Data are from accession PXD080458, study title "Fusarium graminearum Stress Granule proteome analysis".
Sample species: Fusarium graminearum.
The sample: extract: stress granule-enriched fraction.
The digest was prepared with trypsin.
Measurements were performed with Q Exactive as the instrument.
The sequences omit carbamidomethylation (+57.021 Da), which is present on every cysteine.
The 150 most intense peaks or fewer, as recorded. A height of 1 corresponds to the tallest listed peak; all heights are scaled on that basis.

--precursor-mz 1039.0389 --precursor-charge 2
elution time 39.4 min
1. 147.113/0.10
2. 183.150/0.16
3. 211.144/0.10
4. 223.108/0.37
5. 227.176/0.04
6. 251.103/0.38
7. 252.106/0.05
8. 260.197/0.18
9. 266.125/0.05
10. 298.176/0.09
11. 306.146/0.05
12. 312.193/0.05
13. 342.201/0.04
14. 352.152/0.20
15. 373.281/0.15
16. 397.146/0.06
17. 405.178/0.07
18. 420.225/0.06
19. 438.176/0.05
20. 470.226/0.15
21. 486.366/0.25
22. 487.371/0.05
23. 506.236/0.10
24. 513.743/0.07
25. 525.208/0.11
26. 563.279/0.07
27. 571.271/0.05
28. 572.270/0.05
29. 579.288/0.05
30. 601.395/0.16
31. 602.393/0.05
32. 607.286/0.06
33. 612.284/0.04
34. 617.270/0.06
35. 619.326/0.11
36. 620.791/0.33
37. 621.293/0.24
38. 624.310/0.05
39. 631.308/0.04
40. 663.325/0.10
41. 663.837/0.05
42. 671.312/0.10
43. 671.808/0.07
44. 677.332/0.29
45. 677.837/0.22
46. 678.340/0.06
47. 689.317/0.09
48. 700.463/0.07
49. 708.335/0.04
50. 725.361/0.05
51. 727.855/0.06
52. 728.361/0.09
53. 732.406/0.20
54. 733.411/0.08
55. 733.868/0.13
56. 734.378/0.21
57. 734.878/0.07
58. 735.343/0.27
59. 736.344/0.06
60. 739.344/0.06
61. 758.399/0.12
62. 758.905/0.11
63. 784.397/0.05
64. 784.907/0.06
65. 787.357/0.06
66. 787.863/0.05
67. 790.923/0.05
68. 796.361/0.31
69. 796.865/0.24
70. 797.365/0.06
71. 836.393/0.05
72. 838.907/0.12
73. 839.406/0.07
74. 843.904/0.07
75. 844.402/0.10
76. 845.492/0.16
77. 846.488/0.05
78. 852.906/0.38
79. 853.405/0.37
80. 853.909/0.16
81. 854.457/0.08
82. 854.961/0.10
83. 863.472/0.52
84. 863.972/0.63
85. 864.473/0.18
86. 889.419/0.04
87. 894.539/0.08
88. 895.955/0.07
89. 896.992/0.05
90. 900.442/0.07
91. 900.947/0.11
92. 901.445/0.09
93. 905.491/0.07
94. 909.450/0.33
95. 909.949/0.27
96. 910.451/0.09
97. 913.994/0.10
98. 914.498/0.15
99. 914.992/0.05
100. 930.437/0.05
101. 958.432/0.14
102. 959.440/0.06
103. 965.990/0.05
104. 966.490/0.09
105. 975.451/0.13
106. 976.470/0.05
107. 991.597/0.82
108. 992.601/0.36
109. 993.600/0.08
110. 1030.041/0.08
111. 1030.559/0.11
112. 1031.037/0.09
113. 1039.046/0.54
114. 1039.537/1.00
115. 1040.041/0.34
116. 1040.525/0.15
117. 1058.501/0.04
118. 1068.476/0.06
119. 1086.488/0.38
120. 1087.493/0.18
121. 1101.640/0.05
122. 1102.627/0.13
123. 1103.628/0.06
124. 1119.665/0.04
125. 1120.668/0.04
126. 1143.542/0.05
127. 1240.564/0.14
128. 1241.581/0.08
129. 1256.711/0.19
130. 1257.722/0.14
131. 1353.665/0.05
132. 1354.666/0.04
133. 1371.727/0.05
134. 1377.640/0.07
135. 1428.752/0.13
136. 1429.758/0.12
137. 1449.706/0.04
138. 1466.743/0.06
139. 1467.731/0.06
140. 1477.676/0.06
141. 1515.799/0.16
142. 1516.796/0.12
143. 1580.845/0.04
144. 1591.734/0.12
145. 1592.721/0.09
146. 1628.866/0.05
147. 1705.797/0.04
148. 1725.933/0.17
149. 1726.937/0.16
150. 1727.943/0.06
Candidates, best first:
1) SYTPISGDHQPGHVDLLIK | 99%
Elemental formula: C93H145N25O29; Calculated mass: 2076.0640 Da; Error: -0.4 ppm; Intensity explained: 68%; Bonds covered: 16 of 18; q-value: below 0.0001; Organism: Gibberella zeae; Precursor neutral mass: 2076.063 Da
Assigned peaks: 147.113 is y1, 183.150 is internal PI-CO, 211.144 is internal PI, 223.108 is a2, 227.176 is internal LL, 251.103 is b2, 252.106 is b2 13C, 260.197 is y2, 266.125 is internal HQ, 298.176 is internal PIS, 312.193 is internal TPI, 342.201 is internal DLL, 352.152 is b3, 373.281 is y3, 397.146 is internal SGDH, 438.176 is internal GDHQ, 470.226 is internal PISGD, 486.366 is y4, 487.371 is y4 13C, 506.236 is internal PGHVD, 601.395 is y5, 602.393 is y5 13C, 607.286 is internal PISGDH, 619.326 is internal PGHVDL, 620.791 is b12++, 621.293 is b12++ 13C, 631.308 is b6-H2O, 689.317 is b13++, 700.463 is y6, 758.399 is y14++, 758.905 is y14++ 13C, 787.357 is b15-H2O++, 787.863 is b15-H2O++ 13C, 796.361 is b15++, 796.865 is b15++ 13C, 797.365 is b15++ 13C2, 843.904 is b16-H2O++, 844.402 is b16-H2O++ 13C, 852.906 is b16++, 853.405 is b16++ 13C, 853.909 is b16++ 13C2, 854.457 is y16-H2O++, 854.961 is y16-NH3++, 863.472 is y16++, 863.972 is y16++ 13C, 864.473 is y16++ 13C2, 894.539 is y8, 900.442 is b17-H2O++, 900.947 is b17-H2O++ 13C, 901.445 is b17-H2O++ 13C2, 905.491 is y17-NH3++, 909.450 is b17++, 909.949 is b17++ 13C, 910.451 is b17++ 13C2, 913.994 is y17++, 914.498 is y17++ 13C, 914.992 is y17++ 13C2, 930.437 is a9, 958.432 is b9, 959.440 is b9 13C, 965.990 is b18++, 966.490 is b18++ 13C, 991.597 is y9, 992.601 is y9 13C, 993.600 is y9 13C2, 1030.041 is p-H2O++, 1039.046 is p++, 1058.501 is a10, 1068.476 is b10-H2O, 1086.488 is b10, 1087.493 is b10 13C, 1101.640 is y10-H2O, 1102.627 is y10-NH3, 1103.628 is y10-NH3 13C, 1119.665 is y10, 1120.668 is y10 13C, 1240.564 is b12, 1256.711 is y11, 1257.722 is y11 13C, 1428.752 is y13, 1429.758 is y13 13C, 1515.799 is y14, 1516.796 is y14 13C, 1591.734 is b15, 1628.866 is y15, 1725.933 is y16, 1726.937 is y16 13C, 1727.943 is y16 13C2